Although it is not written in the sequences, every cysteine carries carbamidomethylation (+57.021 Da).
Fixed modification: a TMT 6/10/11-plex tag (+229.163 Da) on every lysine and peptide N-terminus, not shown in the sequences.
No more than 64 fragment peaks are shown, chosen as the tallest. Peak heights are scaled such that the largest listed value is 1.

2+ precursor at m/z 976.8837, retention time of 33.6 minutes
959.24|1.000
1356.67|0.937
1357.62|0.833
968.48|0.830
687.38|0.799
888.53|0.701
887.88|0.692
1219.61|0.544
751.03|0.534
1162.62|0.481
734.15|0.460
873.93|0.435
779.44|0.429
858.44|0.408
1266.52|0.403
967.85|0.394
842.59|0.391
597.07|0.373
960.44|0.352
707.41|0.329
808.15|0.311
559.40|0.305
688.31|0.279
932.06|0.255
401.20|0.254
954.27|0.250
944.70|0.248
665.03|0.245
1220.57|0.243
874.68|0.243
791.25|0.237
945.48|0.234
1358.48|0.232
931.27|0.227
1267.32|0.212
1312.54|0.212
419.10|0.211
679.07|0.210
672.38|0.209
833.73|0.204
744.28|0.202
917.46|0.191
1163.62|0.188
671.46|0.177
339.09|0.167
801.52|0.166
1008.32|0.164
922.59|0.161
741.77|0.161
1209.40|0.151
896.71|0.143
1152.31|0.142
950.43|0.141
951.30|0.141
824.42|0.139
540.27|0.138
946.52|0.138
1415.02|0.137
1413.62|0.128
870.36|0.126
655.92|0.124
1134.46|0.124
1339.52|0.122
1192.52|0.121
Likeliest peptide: GSGQQGGGSGCGHGSGGCC, 99%
Modifications: only the fixed ones
Mass error: +0.3 ppm
Share of listed intensity explained: 50%
Cleavages seen: 13 of 18
Protein: Late cornified envelope protein 3D (LCE3D, Q9BYE3)
Organism: Homo sapiens
Neutral mass: 1951.753 Da
Stretches of unproven order: G1-Q4, G10-C11
Peak labels: {"339.09": "y2", "540.27": "y5", "559.40": "b4", "597.07": "y6", "679.07": "b13 2+", "687.38": "b5", "688.31": "b5 isotope", "707.41": "b14 2+", "734.15": "y7", "751.03": "b15 2+", "779.44": "b16 2+", "791.25": "y8", "801.52": "b7", "808.15": "b17 2+", "858.44": "b8", "967.85": "p-H2O 2+", "1008.32": "y10", "1134.46": "y12-H2O", "1152.31": "y12", "1162.62": "b11", "1163.62": "b11 isotope", "1209.40": "y13", "1219.61": "b12", "1220.57": "b12 isotope", "1266.52": "y14", "1356.67": "b13", "1357.62": "b13 isotope", "1413.62": "b14"}

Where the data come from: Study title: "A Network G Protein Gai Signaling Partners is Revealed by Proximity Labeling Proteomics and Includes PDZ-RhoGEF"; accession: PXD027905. The sample originates from Homo sapiens. Proteolysis: trypsin. Spectra were recorded on Orbitrap Fusion using CID fragmentation. MS2 resolution: low (0.5 m/z tolerance).